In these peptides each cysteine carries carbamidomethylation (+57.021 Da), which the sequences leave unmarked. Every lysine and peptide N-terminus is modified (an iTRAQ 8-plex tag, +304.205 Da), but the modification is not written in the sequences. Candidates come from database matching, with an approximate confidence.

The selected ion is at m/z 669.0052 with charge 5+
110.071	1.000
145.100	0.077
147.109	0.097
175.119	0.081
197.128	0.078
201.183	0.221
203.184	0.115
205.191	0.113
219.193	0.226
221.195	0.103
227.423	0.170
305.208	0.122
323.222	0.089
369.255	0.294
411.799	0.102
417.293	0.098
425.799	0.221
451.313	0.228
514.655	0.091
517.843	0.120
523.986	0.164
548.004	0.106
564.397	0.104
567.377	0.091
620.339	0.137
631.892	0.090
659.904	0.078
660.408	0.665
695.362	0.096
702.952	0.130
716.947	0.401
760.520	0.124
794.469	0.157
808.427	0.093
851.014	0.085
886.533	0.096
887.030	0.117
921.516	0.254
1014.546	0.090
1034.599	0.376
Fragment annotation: imm H 110.071 | b7++ 660.408 | b8++ 716.947 | b1++ 369.255 | y1+ 451.313 | b2++ 425.799 | b9+++ 523.986 | y12++ 794.469 | y4+ 760.520 | cleaved tag 305.208 | b4++ 517.843 | y14++ isotope 887.030 | y2+ 564.397 | b2-NH3++ 417.293 | y14++ 886.533 | b5++ 567.377 | b6++ 631.892 | y13++ 851.014 | int. VP 197.128
Proposed sequence: KLPSVEGLHAIVVSDRDGVPVIK [0.99]
Modified residues: only the fixed ones | Molecular formula: C130[13C]21H258N39[15N]3O41 | Calculated monoisotopic mass: 3340.0010 Da | Mass error: -3.4 ppm | Share of listed intensity explained: 60% | Observed mass: 3339.990 Da | Order not shown by the fragments: P3-S4, V12-V19, P20-V21

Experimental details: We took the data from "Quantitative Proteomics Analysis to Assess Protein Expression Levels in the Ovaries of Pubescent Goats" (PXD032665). In terms of species, the sample is from Capra hircus. Recorded for this sample: strain: Anhui white goat; material: ovary; itraq mix: prepubertal and pubertal ovaries. Enzymatic digestion was performed using trypsin. Instrument for these spectra: Q Exactive HF.